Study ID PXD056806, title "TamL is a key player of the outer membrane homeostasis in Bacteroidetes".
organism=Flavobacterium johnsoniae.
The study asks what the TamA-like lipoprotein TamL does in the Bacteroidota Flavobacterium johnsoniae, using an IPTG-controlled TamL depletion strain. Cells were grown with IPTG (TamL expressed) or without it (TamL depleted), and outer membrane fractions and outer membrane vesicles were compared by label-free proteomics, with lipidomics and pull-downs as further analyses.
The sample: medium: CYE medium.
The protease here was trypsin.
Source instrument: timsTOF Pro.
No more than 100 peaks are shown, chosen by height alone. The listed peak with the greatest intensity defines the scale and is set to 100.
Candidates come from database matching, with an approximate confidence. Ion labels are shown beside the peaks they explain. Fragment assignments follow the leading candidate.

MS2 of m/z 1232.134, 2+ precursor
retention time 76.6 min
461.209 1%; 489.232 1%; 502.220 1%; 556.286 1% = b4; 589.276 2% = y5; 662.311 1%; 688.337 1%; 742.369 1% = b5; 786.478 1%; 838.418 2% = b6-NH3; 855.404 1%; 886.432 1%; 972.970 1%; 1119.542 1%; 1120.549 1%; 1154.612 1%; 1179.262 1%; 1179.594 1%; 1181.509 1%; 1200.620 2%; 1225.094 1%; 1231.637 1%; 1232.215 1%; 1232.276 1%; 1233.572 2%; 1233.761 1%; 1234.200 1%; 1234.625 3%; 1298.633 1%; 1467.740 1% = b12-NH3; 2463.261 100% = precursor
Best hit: LQWQWLLNSDTVYKVESPEK [60%] or none of these [40%]
Neutral mass: 2462.253 Da